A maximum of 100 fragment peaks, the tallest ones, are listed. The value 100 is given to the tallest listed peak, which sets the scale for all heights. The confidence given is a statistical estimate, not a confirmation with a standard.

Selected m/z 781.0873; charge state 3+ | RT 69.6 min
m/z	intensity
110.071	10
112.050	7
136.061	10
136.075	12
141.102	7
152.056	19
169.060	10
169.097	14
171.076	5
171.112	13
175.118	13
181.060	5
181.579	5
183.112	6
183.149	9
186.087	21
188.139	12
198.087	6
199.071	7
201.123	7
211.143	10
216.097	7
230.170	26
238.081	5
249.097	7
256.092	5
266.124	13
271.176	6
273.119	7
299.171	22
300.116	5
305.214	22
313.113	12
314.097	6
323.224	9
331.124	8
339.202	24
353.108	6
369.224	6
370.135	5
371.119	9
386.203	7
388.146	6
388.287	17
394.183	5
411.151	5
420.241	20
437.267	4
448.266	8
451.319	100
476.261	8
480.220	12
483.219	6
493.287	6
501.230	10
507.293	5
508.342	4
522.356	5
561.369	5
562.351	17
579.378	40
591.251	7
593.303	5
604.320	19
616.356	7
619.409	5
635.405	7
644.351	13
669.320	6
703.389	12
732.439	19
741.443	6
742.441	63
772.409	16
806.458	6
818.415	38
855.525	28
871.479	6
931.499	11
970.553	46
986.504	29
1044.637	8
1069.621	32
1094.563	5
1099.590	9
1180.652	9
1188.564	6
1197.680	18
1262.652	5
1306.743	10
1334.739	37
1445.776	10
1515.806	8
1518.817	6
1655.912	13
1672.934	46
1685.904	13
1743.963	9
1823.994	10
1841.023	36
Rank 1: LGQSDPAPLQHQVDIYQK[TMTpro], secure
Modified residues: a TMTpro tag on K18
Elemental formula: C98[13C]7H166N26[15N]2O32
Calculated mass: 2340.2398 Da
Cleavages seen: 14 of 17
Stretches of unproven order: L1-G2, P8-Q10
Fragment matches: 110.071 Imm-H; 136.075 Imm-Y; 141.102 PA-CO internal; 169.097 PA internal; 171.112 b_2; 183.149 PL-CO internal; 186.087 GQ internal; 198.087 QS-H2O internal; 211.143 PL internal; 216.097 QS internal; 266.124 QH internal; 271.176 a_3; 273.119 GQS internal; 299.171 b_3; 305.214 intact tag; 313.113 QSD-H2O internal; 331.124 QSD internal; 339.202 PLQ internal; 386.203 b_4; 388.146 GQSD internal; 394.183 QHQ internal; 451.319 y_1; 476.261 PLQH internal; 480.220 HQVD internal; 483.219 b_5-H2O; 501.230 b_5; 507.293 PAPLQ internal; 561.369 y_2-H2O; 562.351 y_2-NH3; 579.378 y_2; 604.320 PLQHQ internal; 644.351 PAPLQH internal; 669.320 b_7; 703.389 PLQHQV internal; 742.441 y_3; 855.525 y_4; 970.553 y_5; 1069.621 y_6; 1180.652 y_7-NH3; 1197.680 y_7; 1334.739 y_8; 1445.776 y_9-NH3; 1655.912 y_11-NH3; 1672.934 y_11; 1743.963 y_12; 1823.994 y_13-NH3; 1841.023 y_13

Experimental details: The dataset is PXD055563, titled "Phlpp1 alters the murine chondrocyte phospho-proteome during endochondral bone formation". The biological source of the sample is Mus musculus. The study asks whether the phosphatases Phlpp1 and Phlpp2 regulate endochondral ossification and how their loss changes chondrocyte signaling. Chondrocytes from wild type, Phlpp1-/-, Phlpp2-/- and Phlpp1/2 double knockout mice were profiled by TMTpro-multiplexed total and phospho-proteomics, alongside transcriptomics. Cell lysis in SDS/TEAB, S-trap trypsin digestion, TMTpro labelling, basic pH fractionation into 12 concatenated fractions; part analysed as total proteome, rest Fe-NTA phosphopeptide enriched; nanoLC C18 120 min gradient, Orbitrap Eclipse DDA. Sample conditions: material: chondrocytes; extract: phosphopeptide enriched (Fe-NTA); fraction: 07. The proteins were cleaved with trypsin.